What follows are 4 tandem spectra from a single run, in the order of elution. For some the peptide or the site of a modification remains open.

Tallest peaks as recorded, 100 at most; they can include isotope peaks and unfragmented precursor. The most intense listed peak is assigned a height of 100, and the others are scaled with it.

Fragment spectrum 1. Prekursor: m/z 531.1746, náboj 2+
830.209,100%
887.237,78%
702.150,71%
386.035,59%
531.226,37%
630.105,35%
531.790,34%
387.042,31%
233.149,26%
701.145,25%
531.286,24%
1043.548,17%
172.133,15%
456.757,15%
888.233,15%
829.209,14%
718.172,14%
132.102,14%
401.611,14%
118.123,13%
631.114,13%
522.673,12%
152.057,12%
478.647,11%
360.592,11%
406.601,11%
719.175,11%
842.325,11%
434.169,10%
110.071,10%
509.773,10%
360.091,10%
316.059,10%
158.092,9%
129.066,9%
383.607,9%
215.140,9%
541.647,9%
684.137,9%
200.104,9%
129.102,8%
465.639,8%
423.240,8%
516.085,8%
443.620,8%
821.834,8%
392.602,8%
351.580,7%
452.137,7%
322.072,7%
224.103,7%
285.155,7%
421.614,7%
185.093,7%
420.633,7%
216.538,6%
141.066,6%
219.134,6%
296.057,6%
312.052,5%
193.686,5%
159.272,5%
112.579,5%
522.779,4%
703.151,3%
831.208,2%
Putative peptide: CAACCDDM[Oxidation]TL
Probability correct: 0.60
Assignments: 233.149 y2, 829.209 b8, 132.102 y1, 215.140 y2-18

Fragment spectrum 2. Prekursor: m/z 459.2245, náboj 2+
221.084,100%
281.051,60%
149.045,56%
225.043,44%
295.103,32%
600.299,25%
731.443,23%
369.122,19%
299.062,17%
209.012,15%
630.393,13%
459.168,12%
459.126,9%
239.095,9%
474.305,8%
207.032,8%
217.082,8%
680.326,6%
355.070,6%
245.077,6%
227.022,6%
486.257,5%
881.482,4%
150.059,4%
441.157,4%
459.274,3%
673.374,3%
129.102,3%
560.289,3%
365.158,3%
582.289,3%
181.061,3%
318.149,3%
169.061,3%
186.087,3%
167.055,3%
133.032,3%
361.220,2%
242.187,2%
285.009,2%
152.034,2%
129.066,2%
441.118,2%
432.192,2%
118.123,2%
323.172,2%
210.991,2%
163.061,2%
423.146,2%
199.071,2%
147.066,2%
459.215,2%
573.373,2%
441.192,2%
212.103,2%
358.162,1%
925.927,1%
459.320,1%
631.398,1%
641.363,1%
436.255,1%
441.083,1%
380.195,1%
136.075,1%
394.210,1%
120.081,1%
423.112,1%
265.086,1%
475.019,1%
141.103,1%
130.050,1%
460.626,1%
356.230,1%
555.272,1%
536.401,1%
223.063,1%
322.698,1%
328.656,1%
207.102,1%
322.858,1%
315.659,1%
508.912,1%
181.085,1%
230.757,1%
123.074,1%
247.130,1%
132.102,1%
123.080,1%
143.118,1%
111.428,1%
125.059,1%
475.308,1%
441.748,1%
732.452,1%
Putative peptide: DEIKNPAM
Probability correct: 0.90
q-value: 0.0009; From protein: Arfaptin-1 (ARFIP1, P53367)
Assignments: 600.299 b5, 217.082 a2, 680.326 b6-17, 245.077 b2, 486.257 b4, 150.059 y1, 673.374 y6, 560.289 y5, 582.289 b5-18, 318.149 y3, 432.192 y4, 358.162 b3

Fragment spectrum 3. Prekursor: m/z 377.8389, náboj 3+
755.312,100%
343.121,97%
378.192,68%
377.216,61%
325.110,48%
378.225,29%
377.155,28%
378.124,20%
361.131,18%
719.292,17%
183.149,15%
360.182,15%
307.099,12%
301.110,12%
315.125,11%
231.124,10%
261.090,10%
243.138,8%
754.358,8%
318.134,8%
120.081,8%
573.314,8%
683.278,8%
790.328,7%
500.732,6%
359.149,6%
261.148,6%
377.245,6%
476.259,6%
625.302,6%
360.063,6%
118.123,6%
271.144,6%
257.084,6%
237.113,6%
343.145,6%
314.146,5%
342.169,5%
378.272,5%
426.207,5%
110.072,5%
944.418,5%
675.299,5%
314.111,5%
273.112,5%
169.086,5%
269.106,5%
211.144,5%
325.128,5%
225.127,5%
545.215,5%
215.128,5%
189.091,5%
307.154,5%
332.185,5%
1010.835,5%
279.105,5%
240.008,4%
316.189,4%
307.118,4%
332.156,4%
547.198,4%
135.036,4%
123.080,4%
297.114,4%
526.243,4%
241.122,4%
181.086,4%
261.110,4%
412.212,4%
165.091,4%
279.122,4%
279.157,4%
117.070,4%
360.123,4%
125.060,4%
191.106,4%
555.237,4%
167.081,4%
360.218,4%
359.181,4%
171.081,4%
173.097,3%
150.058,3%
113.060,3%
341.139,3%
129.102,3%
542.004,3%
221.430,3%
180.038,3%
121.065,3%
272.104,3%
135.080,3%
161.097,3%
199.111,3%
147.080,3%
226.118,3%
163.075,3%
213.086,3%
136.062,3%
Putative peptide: MPLDKHMEM
Probability correct: 0.90
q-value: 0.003; From protein: Ribosome biogenesis protein WDR12 (WDR12, Q9GZL7)
Assignments: 261.090 y2-18, 790.328 y6, 500.732 y8^2+, 110.072 imm(H), 675.299 y5, 279.105 y2, 547.198 y4, 150.058 y1

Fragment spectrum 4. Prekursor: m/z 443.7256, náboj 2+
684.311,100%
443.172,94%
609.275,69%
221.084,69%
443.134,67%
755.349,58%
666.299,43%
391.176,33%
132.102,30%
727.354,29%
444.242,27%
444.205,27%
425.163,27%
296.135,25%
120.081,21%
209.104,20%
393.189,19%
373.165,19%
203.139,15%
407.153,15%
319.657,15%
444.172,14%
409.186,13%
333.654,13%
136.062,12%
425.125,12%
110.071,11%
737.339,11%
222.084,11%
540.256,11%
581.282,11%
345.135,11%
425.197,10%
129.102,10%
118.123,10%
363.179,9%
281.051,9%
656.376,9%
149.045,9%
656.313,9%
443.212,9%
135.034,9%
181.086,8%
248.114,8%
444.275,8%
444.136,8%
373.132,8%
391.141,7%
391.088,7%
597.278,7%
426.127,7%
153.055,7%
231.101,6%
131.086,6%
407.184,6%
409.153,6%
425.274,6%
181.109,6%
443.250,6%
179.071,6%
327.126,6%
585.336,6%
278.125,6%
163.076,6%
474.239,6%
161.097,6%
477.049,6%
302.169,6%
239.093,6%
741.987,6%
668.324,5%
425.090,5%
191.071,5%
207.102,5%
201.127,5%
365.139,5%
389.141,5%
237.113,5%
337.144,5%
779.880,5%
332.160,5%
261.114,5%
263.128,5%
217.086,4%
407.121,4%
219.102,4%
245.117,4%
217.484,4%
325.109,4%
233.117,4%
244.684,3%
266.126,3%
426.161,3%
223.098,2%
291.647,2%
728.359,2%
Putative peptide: HASPFSGAL
Probability correct: 0.99
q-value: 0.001; From protein: Protein transport protein Sec16A (SEC16A, O15027)
Assignments: 684.311 b7, 609.275 b6-18, 755.349 b8, 666.299 b7-18, 132.102 y1, 727.354 a8, 296.135 b3, 120.081 imm(F), 209.104 b2, 393.189 b4, 203.139 y2, 333.654 b7-18^2+, 110.071 imm(H), 737.339 b8-18, 540.256 b5, 656.313 a7, 181.109 a2, 278.125 b3-18, 332.160 internal-SPF, 728.359 a8 iso1

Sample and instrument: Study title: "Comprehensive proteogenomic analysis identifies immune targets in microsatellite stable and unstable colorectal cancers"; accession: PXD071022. Material from Homo sapiens was analysed. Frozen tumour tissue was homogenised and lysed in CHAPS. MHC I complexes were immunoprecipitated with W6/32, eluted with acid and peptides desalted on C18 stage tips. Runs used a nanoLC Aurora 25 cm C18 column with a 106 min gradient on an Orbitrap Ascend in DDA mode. Sample details: material: primary tumor tissue (rectum); clinical group: rectum adenocarcinoma; extract: HLA class I peptides (W6/32 immunoprecipitation). Digestion protocol: none (no protease). Source instrument: Orbitrap Ascend.